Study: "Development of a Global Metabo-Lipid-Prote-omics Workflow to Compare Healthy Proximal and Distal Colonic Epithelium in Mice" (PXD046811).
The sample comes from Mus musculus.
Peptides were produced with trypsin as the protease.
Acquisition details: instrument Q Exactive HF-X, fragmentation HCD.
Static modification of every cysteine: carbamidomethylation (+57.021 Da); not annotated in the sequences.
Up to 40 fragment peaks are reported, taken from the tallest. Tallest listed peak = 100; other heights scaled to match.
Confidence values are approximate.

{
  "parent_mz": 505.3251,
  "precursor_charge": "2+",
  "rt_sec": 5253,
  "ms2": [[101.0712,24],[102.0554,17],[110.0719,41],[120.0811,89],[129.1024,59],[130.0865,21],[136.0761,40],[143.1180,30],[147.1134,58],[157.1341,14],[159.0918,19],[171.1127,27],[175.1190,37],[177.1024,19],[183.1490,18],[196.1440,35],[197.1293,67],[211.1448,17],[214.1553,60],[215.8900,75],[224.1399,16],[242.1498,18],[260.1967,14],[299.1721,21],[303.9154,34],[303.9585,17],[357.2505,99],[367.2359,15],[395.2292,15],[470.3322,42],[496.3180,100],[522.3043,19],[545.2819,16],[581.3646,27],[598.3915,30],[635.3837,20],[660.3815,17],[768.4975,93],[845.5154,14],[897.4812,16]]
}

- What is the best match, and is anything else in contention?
  QLGLQLPLK
Confidence: firm, 99%
Next best: none

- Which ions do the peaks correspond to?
  101.0712 [a1] | 129.1024 [y1-H2O] | 130.0865 [y1-NH3] | 143.1180 [internal LG-CO] | 147.1134 [y1] | 171.1127 [internal LG] | 183.1490 [internal LP-CO] | 211.1448 [internal LP] | 214.1553 [a2] | 224.1399 [b2-H2O] | 242.1498 [b2] | 260.1967 [y2] | 299.1721 [b3] | 357.2505 [y3] | 395.2292 [b4-NH3] | 470.3322 [y4] | 496.3180 [precursor-H2O^2+] | 522.3043 [b5-H2O] | 581.3646 [y5-NH3] | 598.3915 [y5] | 635.3837 [b6-H2O] | 768.4975 [y7] | 845.5154 [b8-H2O]